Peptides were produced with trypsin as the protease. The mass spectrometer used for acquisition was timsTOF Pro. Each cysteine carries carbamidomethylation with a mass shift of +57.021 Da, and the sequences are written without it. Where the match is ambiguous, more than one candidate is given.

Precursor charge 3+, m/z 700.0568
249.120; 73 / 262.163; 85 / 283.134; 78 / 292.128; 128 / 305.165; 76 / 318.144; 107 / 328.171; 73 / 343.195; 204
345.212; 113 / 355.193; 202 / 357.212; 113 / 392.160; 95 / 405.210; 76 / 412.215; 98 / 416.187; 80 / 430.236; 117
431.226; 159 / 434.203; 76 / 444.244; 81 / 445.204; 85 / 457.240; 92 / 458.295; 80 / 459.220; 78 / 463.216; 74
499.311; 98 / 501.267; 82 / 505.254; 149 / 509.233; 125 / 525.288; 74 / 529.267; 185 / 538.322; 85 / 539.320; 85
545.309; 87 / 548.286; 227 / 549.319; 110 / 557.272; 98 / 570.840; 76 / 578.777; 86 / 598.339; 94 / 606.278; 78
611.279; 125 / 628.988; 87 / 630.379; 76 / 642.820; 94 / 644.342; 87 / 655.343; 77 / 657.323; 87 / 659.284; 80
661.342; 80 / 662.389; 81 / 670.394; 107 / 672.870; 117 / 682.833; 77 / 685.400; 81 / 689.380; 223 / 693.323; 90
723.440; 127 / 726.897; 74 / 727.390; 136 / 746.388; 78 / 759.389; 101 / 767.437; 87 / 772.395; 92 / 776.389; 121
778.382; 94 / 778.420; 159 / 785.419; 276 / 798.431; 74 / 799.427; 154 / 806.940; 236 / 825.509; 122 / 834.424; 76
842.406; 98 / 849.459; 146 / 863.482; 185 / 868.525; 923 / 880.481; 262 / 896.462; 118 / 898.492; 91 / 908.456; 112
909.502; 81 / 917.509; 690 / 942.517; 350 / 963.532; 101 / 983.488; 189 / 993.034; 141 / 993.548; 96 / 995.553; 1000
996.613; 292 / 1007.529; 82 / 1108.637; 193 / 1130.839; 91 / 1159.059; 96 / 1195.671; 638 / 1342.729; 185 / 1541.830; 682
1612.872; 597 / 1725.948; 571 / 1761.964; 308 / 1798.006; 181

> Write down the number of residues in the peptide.
19 amino acid residues.

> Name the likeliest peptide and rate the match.
- LTSALAAQFSIPIKFEYAK: 0.99

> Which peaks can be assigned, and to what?
657.32 = y5 | 785.42 = y6 | 898.49 = y7 | 995.55 = y8 | 1108.64 = y9 | 1195.67 = y10 | 598.34 = y10²⁺ | 1342.73 = y11 | 1541.83 = y13 | 1612.87 = y14 | 806.94 = y14²⁺ | 1725.95 = y15 | 863.48 = y15²⁺ | 942.52 = y17²⁺ | 993.03 = y18²⁺ | 726.90 = y12-H2O²⁺ | 727.39 = y12-NH3²⁺ | 798.43 = y14-NH3²⁺ | 355.19 = b4-H2O | 539.32 = b6-H2O | 343.20 = int(SALA) | 405.21 = int(KFE) | 434.20 = int(AQFS)